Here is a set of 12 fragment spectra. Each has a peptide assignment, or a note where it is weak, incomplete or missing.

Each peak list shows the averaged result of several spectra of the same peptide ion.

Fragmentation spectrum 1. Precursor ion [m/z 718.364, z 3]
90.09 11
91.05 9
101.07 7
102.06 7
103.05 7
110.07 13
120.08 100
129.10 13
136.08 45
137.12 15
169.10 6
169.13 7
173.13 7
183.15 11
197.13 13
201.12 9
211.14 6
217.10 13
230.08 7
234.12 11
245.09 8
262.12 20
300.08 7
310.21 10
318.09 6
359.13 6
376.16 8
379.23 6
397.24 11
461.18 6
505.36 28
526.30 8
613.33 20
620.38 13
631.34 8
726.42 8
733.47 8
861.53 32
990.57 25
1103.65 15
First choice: FNNFIN(deam)DSLLEGAIDALK(deam)R(cit) [55%]; something unlisted [45%]
Annotated peaks: 102.06 imm(E) | 120.08 imm(F) | 201.12 y3-NH3²⁺ | 234.12 a2 | 245.09 b2-NH3 | 262.12 b2 | 300.08 int. N(deam)DS-H2O | 318.09 int. N(deam)DS | 359.13 b3-NH3 | 376.16 b3

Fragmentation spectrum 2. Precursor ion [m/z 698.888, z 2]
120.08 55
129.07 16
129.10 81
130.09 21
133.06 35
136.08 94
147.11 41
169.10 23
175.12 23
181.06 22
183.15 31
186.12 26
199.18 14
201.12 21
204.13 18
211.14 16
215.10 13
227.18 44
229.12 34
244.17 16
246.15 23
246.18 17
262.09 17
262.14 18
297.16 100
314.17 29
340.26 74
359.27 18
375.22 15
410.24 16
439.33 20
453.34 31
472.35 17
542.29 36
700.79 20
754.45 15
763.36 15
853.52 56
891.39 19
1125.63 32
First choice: VDVVVEAVVENPK [90%]
Elemental formula: C62H105N15O21
Monoisotopic mass: 1395.7609 Da
Annotated peaks: 129.10 y1-H2O | 130.09 y1-NH3 | 147.11 y1 | 215.10 b2 | 244.17 y2 | 314.17 b3

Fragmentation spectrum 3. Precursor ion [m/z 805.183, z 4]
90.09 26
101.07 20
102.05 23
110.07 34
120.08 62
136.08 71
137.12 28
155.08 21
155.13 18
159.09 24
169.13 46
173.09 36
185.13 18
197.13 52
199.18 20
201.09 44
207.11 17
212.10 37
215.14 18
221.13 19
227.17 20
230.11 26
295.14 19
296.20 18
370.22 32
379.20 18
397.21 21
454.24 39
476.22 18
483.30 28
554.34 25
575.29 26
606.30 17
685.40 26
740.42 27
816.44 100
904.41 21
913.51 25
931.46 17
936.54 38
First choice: EALTFDDVLLVPAHSTVLPNTADLSTQLTK(+8) [60%]; something unlisted [40%]
Annotated peaks: 101.07 imm(Q) | 102.05 a1 | 110.07 imm(H) | 137.12 y1-H2O | 155.13 y1 | 173.09 a2 | 201.09 b2 | 397.21 b4-H2O | 685.40 y6 | 913.51 y8

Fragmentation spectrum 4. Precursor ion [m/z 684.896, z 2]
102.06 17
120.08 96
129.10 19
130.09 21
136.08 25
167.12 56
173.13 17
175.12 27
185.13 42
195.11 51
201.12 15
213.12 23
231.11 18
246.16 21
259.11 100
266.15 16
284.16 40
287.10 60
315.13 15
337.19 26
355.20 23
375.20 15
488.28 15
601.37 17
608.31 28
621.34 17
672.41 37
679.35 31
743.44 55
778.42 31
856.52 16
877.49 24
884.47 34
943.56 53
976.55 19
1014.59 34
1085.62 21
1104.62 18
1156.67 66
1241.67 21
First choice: (ac)-GIAAASLAAILEAR [99%]
Elemental formula: C60H105N17O19
Monoisotopic mass: 1367.7773 Da
Annotated peaks: 102.06 imm(E) | 173.13 int. SL-CO | 175.12 y1 | 185.13 a2 | 195.11 b2-H2O | 201.12 int. SL | 213.12 b2 | 246.16 y2 | 266.15 b3-H2O | 284.16 b3 | 337.19 b4-H2O | 355.20 b4 | 375.20 y3 | 488.28 y4 | 601.37 y5 | 672.41 y6 | 743.44 y7 | 856.52 y8 | 943.56 y9 | 1014.59 y10 | 1085.62 y11 | 1156.67 y12

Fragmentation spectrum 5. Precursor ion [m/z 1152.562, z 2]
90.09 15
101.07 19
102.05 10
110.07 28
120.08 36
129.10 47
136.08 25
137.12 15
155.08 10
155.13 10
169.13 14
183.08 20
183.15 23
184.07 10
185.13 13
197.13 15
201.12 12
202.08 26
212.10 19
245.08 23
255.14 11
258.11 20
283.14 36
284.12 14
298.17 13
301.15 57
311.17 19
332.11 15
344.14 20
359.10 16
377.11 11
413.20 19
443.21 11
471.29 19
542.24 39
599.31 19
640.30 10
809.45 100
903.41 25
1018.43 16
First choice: NSVIDEVVVC(cm)DTIPLSDEIK(cm) [60%]; something unlisted [40%]
Annotated peaks: 102.05 imm(E) | 184.07 b2-H2O | 202.08 b2 | 283.14 b3-H2O | 284.12 b3-NH3 | 301.15 b3 | 640.30 b6-H2O

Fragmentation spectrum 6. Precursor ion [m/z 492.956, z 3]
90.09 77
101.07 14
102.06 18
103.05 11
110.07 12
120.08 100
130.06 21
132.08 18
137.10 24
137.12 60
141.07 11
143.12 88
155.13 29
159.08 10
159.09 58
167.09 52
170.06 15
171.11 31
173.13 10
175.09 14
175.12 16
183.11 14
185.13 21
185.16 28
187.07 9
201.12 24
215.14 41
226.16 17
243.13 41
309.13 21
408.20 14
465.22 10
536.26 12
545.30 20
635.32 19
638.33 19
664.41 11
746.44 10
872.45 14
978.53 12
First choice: AVLEVAGVHNVLAK(cam) [30%]; AVLEVAGVH(cam)NVLAK [25%]; something unlisted [45%]
Too few site-determining ions to place the modification firmly.
Annotated peaks, taking the likeliest candidate: 102.06 imm(E) | 110.07 imm(H) | 143.12 a2 | 171.11 b2 | 545.30 b11²⁺

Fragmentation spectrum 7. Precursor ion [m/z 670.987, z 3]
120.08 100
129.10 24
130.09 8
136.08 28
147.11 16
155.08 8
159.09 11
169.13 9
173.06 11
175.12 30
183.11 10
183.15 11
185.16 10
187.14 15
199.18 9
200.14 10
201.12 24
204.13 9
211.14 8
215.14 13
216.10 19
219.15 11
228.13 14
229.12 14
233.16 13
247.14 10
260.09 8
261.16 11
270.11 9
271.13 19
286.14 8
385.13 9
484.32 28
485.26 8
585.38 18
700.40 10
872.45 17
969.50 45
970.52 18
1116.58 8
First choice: ELLSQYD(mmts)FPGDDTPIVR [90%]
Elemental formula: C89H135N21O30S
Monoisotopic mass: 2009.9404 Da
Annotated peaks: 120.08 imm(F) | 136.08 imm(Y) | 155.08 int. PG | 173.06 int. GD | 175.12 y1 | 183.11 int. LS-H2O | 183.15 int. PI-CO | 201.12 int. LS | 211.14 int. PI | 215.14 a2 | 216.10 int. SQ | 270.11 int. PGD | 385.13 int. PGDD | 484.32 y4 | 485.26 y9²⁺ | 585.38 y5 | 700.40 y6 | 872.45 y8 | 969.50 y9 | 970.52 y9 isotope | 1116.58 y10

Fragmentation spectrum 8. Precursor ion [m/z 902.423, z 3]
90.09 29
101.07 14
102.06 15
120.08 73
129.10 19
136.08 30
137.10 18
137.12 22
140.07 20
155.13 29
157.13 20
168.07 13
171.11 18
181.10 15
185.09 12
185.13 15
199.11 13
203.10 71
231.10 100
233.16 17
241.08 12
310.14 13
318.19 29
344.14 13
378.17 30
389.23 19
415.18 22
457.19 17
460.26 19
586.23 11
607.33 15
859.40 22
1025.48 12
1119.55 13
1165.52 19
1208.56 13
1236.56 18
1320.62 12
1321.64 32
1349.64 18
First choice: TEFLFM(ox)DRDTLPTEEEQFAAYK(+8) [90%]
Elemental formula: C115[13C]6H177N25[15N]2O41S
Monoisotopic mass: 2704.2458 Da
Annotated peaks: 101.07 imm(Q) | 102.06 imm(E) | 120.08 imm(F) | 136.08 imm(Y) | 137.12 y1-H2O | 155.13 y1 | 171.11 int. PT-CO | 181.10 int. PT-H2O | 199.11 int. PT | 203.10 a2 | 231.10 b2 | 318.19 y2 | 378.17 b3 | 389.23 y3 | 457.19 int. PTEE | 460.26 y4 | 586.23 int. PTEEE | 607.33 y5 | 1208.56 b10-CH4SO | 1320.62 y11 | 1321.64 b11-CH4SO

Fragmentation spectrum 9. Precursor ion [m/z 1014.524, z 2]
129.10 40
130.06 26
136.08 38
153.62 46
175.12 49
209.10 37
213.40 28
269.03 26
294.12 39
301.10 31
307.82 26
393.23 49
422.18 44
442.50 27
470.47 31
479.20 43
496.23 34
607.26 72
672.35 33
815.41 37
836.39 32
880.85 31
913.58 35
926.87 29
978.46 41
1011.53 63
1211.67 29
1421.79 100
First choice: (fo)-HQQGQPLSLPVHVADAFR [99%]
Elemental formula: C90H138N28O26
Monoisotopic mass: 2027.0337 Da
Annotated peaks: 175.12 y1 | 294.12 b2 | 393.23 y3 | 422.18 b3 | 479.20 b4 | 607.26 b5 | 815.41 y7 | 1011.53 y9 | 1211.67 y11 | 1421.79 y13

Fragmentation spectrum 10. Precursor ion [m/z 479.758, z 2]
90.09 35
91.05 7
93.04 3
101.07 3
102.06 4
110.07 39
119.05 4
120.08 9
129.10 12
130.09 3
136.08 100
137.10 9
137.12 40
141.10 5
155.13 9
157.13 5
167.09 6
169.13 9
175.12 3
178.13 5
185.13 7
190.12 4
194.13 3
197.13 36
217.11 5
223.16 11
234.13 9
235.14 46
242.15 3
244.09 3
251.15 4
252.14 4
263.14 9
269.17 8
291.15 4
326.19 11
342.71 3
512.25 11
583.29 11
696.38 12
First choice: YVLAGEGNK(+8) [99%]
Elemental formula: C36[13C]6H67N9[15N]2O14
Monoisotopic mass: 957.5011 Da
Annotated peaks: 102.06 imm(E) | 136.08 imm(Y) | 137.12 y1-H2O | 155.13 y1 | 157.13 int. LA-CO | 185.13 int. LA | 235.14 a2 | 242.15 int. LAG | 244.09 int. GEG | 252.14 y2-NH3 | 263.14 b2 | 269.17 y2 | 326.19 y3 | 512.25 y5 | 583.29 y6 | 696.38 y7

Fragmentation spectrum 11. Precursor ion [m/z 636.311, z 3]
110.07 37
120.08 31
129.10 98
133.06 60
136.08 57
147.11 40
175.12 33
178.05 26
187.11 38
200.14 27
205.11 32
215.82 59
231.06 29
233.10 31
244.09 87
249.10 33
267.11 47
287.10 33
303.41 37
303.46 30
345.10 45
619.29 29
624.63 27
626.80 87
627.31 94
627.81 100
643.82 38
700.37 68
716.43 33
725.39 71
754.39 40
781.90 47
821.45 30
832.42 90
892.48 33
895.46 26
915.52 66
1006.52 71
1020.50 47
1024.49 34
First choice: DQTYLYVEKKDDFSR [99%]
Elemental formula: C85H127N21O29
Monoisotopic mass: 1905.9109 Da
Annotated peaks: 120.08 imm(F) | 136.08 imm(Y) | 175.12 y1 | 244.09 b2 | 643.82 y10²⁺ | 700.37 y11²⁺ | 781.90 y12²⁺ | 832.42 y13²⁺ | 895.46 y7 | 1024.49 y8

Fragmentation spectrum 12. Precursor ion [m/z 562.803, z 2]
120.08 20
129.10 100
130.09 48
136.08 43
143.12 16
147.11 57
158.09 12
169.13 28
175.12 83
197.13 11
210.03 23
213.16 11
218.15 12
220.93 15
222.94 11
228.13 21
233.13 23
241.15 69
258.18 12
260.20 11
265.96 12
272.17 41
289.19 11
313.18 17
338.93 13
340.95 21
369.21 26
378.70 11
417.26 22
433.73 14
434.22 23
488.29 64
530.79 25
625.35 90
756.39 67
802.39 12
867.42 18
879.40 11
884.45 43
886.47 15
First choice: (fo)-IVQMHANKR [99%]
Elemental formula: C47H81N17O13S
Monoisotopic mass: 1123.5920 Da
Annotated peaks: 158.09 y1-NH3 | 175.12 y1 | 213.16 a2 | 228.13 int. VQ | 241.15 b2 | 313.18 y5²⁺ | 369.21 b3 | 378.70 y6²⁺ | 417.26 y3 | 434.22 y7-NH3²⁺ | 488.29 y4 | 625.35 y5 | 756.39 y6 | 867.42 y7-NH3 | 884.45 y7

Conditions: organism=Escherichia coli. Precursor fragmentation: HCD.